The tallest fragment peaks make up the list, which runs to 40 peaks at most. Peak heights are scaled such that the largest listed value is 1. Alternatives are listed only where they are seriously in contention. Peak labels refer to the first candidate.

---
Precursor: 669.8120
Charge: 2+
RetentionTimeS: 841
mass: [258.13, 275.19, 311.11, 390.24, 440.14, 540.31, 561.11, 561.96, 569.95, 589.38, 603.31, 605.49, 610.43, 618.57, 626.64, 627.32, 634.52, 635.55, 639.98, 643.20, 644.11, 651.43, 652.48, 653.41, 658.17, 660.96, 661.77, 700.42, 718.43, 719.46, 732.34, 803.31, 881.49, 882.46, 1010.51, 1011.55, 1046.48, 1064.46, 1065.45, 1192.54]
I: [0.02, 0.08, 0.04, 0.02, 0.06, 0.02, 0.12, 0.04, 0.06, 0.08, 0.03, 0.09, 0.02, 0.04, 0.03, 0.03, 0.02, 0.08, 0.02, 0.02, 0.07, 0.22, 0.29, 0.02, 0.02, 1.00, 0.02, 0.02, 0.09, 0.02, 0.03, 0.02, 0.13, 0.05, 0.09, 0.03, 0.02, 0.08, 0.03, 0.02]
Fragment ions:
y2 +KK: 275.19
y3 +D: 390.24
y5 +AQ: 589.38
y6 +E: 718.43
y7 +Y: 881.49
y8 +E: 1010.51
y9++ +Q: 569.95
y10++ +A: 605.49
b9: 1064.46
y6-H2O: 700.42
b3-H2O: 311.11
b4-H2O: 440.14
b5-H2O: 603.31
b6-H2O: 732.34
b7-H2O: 803.31
b9-H2O: 1046.48
prec-H2O++: 660.96
y6 M+1: 719.46
y7 M+1: 882.46
y8 M+1: 1011.55
b9 M+1: 1065.45
Match: EAQEYEAQDKK
Match probability: 0.99
Modifications: none
Molecular formula: C56H87N15O23
Precursor mass error: -0.4 ppm
Explained intensity: 65%
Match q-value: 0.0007
Taxon: Butyrivibrio fibrisolvens
Neutral mass: 1337.609 Da
Residues the ladder does not order: A7-Q8

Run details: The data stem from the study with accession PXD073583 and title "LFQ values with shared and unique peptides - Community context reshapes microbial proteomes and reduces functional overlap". Synthetic consortia of gut-derived bacteria were grown as single cultures, pairwise cultures and four-member communities in YCFA medium with wheat straw fiber or fructose as the carbon source. Proteomes of cell pellets and supernatants were profiled to test how community partners, versus carbon source, shape each species' protein abundance and functional overlap. Experimental condition: medium: YCFA medium. The proteins underwent trypsin digestion. Fragmentation used: CID. MS2 resolution: low (0.5 m/z tolerance).